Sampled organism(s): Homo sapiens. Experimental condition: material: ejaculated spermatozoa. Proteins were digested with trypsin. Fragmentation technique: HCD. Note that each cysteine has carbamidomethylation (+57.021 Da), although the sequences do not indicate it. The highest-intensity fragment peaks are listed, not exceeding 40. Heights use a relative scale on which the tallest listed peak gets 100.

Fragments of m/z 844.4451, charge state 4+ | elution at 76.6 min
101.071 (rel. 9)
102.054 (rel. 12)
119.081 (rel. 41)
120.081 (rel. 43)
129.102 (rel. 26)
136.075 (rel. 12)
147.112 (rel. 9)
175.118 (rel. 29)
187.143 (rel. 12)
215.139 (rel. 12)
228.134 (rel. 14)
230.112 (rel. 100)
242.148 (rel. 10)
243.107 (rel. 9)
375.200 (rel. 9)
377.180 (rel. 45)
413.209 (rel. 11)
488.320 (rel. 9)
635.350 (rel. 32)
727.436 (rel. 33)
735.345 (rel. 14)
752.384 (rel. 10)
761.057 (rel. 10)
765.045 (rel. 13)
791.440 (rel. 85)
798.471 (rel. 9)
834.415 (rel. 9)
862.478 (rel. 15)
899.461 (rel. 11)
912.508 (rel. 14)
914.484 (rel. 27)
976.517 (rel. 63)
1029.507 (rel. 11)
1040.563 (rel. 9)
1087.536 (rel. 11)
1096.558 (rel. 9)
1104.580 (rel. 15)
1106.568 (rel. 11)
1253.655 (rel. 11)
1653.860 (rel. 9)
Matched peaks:
  230.112 b(2)
  791.440 y(7)
  976.517 y(9)
  377.180 b(3)
  120.081 imm. F
  635.350 y(5)
  175.118 y(1)
  862.478 y(8)
  1104.580 y(10)
  228.134 VQ internal
  735.345 b(6)
  215.139 TL internal
  102.054 imm. E
  187.143 TL-28 internal
  242.148 LQ internal
  834.415 b(7)
  488.320 y(4)
  101.071 imm. Q
  243.107 QN internal
  375.200 QFV internal
Best hit: TQFVQMVAELATRPQNIETLQNAGVM(ox)SLLR
Assignment confidence: 90%
Modified residues: oxidation on M26
Elemental formula: C145H244N42O46S2
Theoretical neutral mass: 3373.7486 Da
Error: +0.8 ppm
Backbone bonds with an ion: 11 of 29
Measured neutral mass: 3373.751 Da
Residues whose order the peaks leave open: T1-Q2, V4-M6, A8-L20, G24-V25, S27-L29